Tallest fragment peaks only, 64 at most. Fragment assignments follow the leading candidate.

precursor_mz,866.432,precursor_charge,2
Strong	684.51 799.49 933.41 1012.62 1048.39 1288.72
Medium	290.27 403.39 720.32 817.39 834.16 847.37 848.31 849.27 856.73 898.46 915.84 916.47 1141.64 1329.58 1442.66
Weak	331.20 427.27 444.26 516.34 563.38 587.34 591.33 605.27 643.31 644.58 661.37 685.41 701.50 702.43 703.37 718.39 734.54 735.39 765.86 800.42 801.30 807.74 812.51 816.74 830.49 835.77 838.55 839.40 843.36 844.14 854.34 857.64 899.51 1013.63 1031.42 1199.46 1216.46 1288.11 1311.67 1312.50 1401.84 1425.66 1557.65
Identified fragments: {"y2": 290.27, "y3": 403.39, "y4": 516.34, "y5": 587.34, "y6": 684.51, "y7": 799.49, "y8": 898.46, "y9": 1012.62, "y10": 1141.64, "y11": 1288.72, "y12": 1401.84, "y12^2": 701.50, "b3": 331.20, "b4": 444.26, "b5": 591.33, "b6": 720.32, "b7": 834.16, "b8": 933.41, "b9": 1048.39, "b11": 1216.46, "b12": 1329.58, "b13": 1442.66, "b14": 1557.65, "b4-NH3": 427.27, "b6-H2O": 702.43, "b7-NH3": 817.39, "b8-NH3": 916.47, "b9-NH3": 1031.42, "b11-NH3": 1199.46, "b12-H2O": 1311.67, "b12-NH3": 1312.50, "b13-NH3": 1425.66, "a5": 563.38, "y6 iso1": 685.41, "y7 iso1": 800.42, "y8 iso1": 899.51, "y9 iso1": 1013.63}
Proposed sequence: SNEIFENVDPALIDR
Reliability: 99%
Chemical formula: C75H118N20O27; Precursor neutral mass: 1730.849 Da; Order taken from the database: S1-E3

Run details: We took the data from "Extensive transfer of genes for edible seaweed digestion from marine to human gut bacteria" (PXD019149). organism=Bacteroides thetaiotaomicron. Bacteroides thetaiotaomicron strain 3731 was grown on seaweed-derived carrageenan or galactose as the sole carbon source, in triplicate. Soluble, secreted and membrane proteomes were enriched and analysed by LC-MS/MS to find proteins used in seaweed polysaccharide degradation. The proteins had been digested by trypsin. Instrument | LTQ Orbitrap Classic. Fragment masses are of low resolution, good to about 0.5 m/z.